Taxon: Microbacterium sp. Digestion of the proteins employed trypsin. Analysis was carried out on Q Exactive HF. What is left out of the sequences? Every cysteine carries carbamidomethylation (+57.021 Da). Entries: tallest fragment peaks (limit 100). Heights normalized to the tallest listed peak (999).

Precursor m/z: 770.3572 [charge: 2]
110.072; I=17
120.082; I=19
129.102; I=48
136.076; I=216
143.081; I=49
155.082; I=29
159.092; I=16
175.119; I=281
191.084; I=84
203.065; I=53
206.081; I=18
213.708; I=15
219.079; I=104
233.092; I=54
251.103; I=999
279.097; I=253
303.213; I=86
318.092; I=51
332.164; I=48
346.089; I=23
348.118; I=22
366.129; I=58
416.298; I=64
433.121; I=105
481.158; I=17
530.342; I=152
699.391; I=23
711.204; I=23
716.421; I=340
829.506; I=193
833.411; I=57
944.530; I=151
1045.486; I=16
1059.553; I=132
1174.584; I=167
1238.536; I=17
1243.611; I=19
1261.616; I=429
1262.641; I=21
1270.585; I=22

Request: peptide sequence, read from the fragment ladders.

The 2+ precursor ion, m/z 770.3572, has neutral mass 1538.700 Da.

The y series goes from the C-terminus, and its starting value is water plus a proton (19.018):
y1 175.119: +156.101 = R
y2 303.213: +128.094 = K
y3 416.298: +113.085 = L/I
y4 530.342: +114.044 = N
y5 716.421: +186.079 = W
y6 829.506: +113.085 = L/I
y7 944.530: +115.024 = D
y8 1059.553: +115.023 = D
y9 1174.584: +115.031 = D
y10 1261.616: +87.032 = S
Delta mass, final y ion to intact peptide (MH+): 278.09 = a gap that may be D + Y, or F + M, or M + M(+15.99) (this step gives no order)

The b ladder begins at 1.007 (a proton) and is read from the N-terminus:
b2 279.097: +278.090 = a gap that may be D + Y, or F + M, or M + M(+15.99) (this step gives no order)
b3 366.129: +87.032 = S
b4 481.158: +115.029 = D
b6 711.204: +230.046 = perhaps D + D

Combined: [278.090 Da]SDDDLWNLKR. These steps give only the mass of each gap. Read L as L or I.

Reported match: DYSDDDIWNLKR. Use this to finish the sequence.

- DY: calculated 278.090, observed 278.090
Its calculated mass is 1538.700 Da, and the precursor gives 1538.700.

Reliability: 0.99
Assignments:
136.076 → imm(Y)
159.092 → imm(W)
175.119 → y1+
203.065 → int SD
251.103 → a2+
279.097 → b2+
303.213 → y2+
318.092 → int SDD
346.089 → int DDD
348.118 → b3-H2O+
366.129 → b3+
416.298 → y3+
433.121 → int SDDD
481.158 → b4+
530.342 → y4+
699.391 → y5-NH3+
711.204 → b6+
716.421 → y5+
829.506 → y6+
944.530 → y7+
1059.553 → y8+
1174.584 → y9+
1243.611 → y10-H2O+
1261.616 → y10+